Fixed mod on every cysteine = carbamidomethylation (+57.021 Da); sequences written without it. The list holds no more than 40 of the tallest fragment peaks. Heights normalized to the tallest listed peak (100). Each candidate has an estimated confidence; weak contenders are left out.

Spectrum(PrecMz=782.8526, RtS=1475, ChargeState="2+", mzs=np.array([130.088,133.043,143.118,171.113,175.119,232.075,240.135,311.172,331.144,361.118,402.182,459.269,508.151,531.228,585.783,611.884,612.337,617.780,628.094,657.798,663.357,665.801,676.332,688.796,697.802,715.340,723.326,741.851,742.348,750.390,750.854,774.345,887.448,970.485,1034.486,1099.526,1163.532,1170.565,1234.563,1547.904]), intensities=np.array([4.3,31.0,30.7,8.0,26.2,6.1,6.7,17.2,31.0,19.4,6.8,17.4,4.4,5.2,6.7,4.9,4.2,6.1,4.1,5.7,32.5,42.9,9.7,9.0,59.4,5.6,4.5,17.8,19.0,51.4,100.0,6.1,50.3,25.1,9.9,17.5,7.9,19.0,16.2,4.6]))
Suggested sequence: AVCAEM[Oxidation]HSGFGNLR (high)
Mods: oxidation on M6 | Formula: C64H101N21O21S2 | Monoisotopic mass: 1563.6922 Da | Precursor error: -1.0 ppm | Intensity explained: 86% | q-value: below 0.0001 | Source protein: Glutathione S-transferase (H16_A0252, Q0KF17) | Protein positions: 95-108 | Taxon: Cupriavidus necator | Precursor neutral mass: 1563.691 Da
Peak identities:
immonium C(cam)	133.043
a2	143.118
b2	171.113
y1	175.119
int(CA)	232.075
b3	331.144
int(CAE)	361.118
b4	402.182
y4	459.269
int(CAEM[Oxidation])	508.151
b5	531.228
y11-CH4SO++	585.783
y11++	617.780
y6	663.357
y12-CH4SO++	665.801
y12-H2O++	688.796
y12++	697.802
y7	750.390
precursor-CH4SO++	750.854
precursor-NH3++	774.345
y8	887.448
y9-CH4SO	970.485
y9	1034.486
y10-CH4SO	1099.526
y10	1163.532
y11-CH4SO	1170.565
y11	1234.563

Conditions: Taxonomy: Cupriavidus necator H16. Conditions of this sample: strain: H16 (DSM 428); genome: GCA_000009285.2; material: whole cells; setting: chemostat steady state; medium: minimal medium, ammonium limitation (fructose carbon source); dilution rate: 0.25 per hour. Peptides were generated by digestion with trypsin. Tandem mass spectra were obtained on Q Exactive HF by means of HCD fragmentation.